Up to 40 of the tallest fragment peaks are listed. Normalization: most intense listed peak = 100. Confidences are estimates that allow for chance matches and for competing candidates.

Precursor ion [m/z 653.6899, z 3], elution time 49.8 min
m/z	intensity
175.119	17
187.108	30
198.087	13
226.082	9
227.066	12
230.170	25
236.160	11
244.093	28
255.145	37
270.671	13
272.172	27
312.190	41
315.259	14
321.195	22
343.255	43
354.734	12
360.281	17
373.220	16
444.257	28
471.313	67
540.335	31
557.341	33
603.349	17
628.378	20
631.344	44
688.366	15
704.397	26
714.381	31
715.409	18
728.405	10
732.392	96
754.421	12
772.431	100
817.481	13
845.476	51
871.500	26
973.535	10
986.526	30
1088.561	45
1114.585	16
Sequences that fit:
1) [+229.1629]-IQC[+57.0215]TLQDVGSALATPR [very strong]
Mods: a TMT 6/10/11-plex tag on the N-terminus and carbamidomethylation on C3
Monoisotopic mass: 1958.0458 Da
Precursor error: +1.1 ppm
Share of listed intensity explained: 79%
Cleavages seen: 15 of 15
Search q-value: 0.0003
Protein's organism: Rattus norvegicus
Precursor neutral mass: 1958.048 Da
Marked peaks: 175.12 y1, 230.17 cleaved tag, 244.09 QD internal, 255.15 y2-NH3, 272.17 y2, 315.26 a1, 343.26 b1, 373.22 y3, 444.26 y4, 471.31 b2, 557.34 y5, 603.35 a3, 628.38 y6, 631.34 b3, 704.40 a4, 714.38 b4-H2O, 715.41 y7, 732.39 b4, 754.42 y8-H2O, 772.43 y8, 817.48 a5, 845.48 b5, 871.50 y9, 973.54 b6, 986.53 y10, 1088.56 b7, 1114.59 y11

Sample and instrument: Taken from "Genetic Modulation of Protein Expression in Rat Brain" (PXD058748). Taxon: Rattus norvegicus. Digestion protease: trypsin. Recorded with HCD fragmentation (instrument: Orbitrap Fusion).